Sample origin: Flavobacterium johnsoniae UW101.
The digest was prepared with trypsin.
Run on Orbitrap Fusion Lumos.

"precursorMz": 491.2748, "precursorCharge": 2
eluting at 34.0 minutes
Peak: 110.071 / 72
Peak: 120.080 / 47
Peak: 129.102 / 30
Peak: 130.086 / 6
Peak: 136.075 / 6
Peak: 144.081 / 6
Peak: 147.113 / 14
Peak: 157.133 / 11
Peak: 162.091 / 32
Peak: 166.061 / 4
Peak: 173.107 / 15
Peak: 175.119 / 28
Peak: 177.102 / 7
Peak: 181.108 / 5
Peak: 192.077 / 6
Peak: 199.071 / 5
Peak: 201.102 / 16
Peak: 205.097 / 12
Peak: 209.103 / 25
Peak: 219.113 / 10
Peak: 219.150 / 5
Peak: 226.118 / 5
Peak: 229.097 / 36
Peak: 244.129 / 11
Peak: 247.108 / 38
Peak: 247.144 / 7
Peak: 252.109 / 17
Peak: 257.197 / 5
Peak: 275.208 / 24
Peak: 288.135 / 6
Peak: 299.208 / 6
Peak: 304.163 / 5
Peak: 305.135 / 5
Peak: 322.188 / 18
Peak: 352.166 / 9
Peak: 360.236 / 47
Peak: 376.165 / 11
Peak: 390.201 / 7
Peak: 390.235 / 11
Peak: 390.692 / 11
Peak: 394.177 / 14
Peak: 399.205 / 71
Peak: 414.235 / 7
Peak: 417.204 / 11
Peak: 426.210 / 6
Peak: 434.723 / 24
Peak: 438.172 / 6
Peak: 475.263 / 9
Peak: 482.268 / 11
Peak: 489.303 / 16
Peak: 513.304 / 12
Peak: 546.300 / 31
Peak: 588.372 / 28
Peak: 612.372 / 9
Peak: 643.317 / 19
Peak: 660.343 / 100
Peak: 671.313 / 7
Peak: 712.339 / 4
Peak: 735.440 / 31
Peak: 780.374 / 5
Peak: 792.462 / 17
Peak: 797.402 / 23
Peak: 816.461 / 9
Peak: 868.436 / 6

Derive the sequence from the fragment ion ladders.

For precursor m/z 491.2748 and charge 2+: neutral mass 980.535 Da.

y ions in order from the C-terminus, measured from water plus a proton (19.018):
y1 147.113: +128.095 = K
y2 275.208: +128.095 = K
y3 390.235: +115.027 = D
y4 489.303: +99.068 = V
y5 588.372: +99.069 = V
y6 735.440: +147.068 = F
y7 792.462: +57.022 = G
How far from the last y ion to MH+? 189.08 = F with the terminal +42.01

b series, reading in from the N-terminus, initial value a proton (1.007):
b2 247.108: +246.101 = perhaps M(+15.99) + V (order unknown)
b3 394.177: +147.069 = F

Result: (ac)-FGFVVDKK, 980.533 Da (calculated).

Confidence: 0.85
Annotated peaks:
147.11,y1 +K
275.21,y2 +K
390.24,y3 +D
489.30,y4 +V
588.37,y5 +V
735.44,y6 +F
792.46,y7 +G
247.11,b2 +(ac)-FG
394.18,b3 +F
129.10,y1-18
130.09,y1-17
257.20,y2-18
229.10,b2-18
376.17,b3-18
162.09,a1
219.11,a2
482.27,prec-18^2
120.08,imm F